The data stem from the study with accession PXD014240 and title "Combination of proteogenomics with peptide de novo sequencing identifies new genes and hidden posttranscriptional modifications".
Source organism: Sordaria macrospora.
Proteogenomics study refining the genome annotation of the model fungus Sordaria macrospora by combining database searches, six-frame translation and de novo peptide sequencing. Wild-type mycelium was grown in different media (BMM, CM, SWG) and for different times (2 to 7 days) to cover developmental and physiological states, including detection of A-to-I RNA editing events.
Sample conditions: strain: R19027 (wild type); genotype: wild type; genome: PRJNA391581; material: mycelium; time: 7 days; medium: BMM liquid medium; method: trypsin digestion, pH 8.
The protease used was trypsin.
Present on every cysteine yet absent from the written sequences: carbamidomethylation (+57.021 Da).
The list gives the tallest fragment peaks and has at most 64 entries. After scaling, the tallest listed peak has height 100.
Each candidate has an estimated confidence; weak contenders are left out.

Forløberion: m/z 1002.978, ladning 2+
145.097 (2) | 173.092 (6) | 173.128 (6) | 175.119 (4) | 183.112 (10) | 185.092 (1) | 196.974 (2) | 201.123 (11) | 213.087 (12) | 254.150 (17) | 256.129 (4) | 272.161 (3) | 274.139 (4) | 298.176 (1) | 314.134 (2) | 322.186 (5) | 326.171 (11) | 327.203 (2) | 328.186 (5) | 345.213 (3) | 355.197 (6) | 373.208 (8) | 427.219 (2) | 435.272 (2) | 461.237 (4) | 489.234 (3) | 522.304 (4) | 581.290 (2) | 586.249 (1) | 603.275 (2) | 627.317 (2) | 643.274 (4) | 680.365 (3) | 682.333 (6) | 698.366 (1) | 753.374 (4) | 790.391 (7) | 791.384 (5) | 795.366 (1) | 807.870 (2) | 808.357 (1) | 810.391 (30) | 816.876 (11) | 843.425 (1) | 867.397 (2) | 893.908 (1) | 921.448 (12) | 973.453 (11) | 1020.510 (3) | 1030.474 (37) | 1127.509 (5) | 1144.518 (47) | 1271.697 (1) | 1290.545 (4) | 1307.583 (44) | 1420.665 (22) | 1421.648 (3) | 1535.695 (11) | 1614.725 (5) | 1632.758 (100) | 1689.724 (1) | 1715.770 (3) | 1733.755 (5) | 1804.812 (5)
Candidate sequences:
1. VTATPDLYNGYGACSIFR, probability 0.99
Mods: only the fixed ones
Calculated mass: 2003.9411 Da
Cleavages seen: 16 of 17
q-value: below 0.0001
Protein match: DUF1479 domain protein (SMACR_09161, A0A8S8ZTB3)
Identified fragments:
145.097 (2) (int TA-CO) | 173.092 (6) (int TA) | 173.128 (6) (a2) | 175.119 (4) (y1) | 183.112 (10) (b2-H2O) | 185.092 (1) (int PD-CO) | 196.974 (2) (none) | 201.123 (11) (b2) | 213.087 (12) (int PD) | 254.150 (17) (b3-H2O) | 256.129 (4) (int TAT-H2O) | 272.161 (3) (b3) | 274.139 (4) (int TAT) | 298.176 (1) (none) | 314.134 (2) (int TPD) | 322.186 (5) (y2) | 326.171 (11) (int PDL) | 327.203 (2) (none) | 328.186 (5) (none) | 345.213 (3) (a4) | 355.197 (6) (b4-H2O) | 373.208 (8) (b4) | 427.219 (2) (int TPDL) | 435.272 (2) (y3) | 461.237 (4) (none) | 489.234 (3) (int PDLY) | 522.304 (4) (y4) | 581.290 (2) (none) | 586.249 (1) (none) | 603.275 (2) (int PDLYN) | 627.317 (2) (none) | 643.274 (4) (none) | 680.365 (3) (b7-H2O) | 682.333 (6) (y5) | 698.366 (1) (b7) | 753.374 (4) (y6) | 790.391 (7) (none) | 791.384 (5) (none) | 795.366 (1) (none) | 807.870 (2) (y14-H2O^2) | 808.357 (1) (y14-NH3^2) | 810.391 (30) (y7) | 816.876 (11) (y14^2) | 843.425 (1) (b8-H2O) | 867.397 (2) (y15^2) | 893.908 (1) (y16-H2O^2) | 921.448 (12) (none) | 973.453 (11) (y8) | 1020.510 (3) (none) | 1030.474 (37) (y9) | 1127.509 (5) (none) | 1144.518 (47) (y10) | 1271.697 (1) (none) | 1290.545 (4) (y11-NH3) | 1307.583 (44) (y11) | 1420.665 (22) (y12) | 1421.648 (3) (none) | 1535.695 (11) (y13) | 1614.725 (5) (y14-H2O) | 1632.758 (100) (y14) | 1689.724 (1) (none) | 1715.770 (3) (y15-H2O) | 1733.755 (5) (none) | 1804.812 (5) (y16)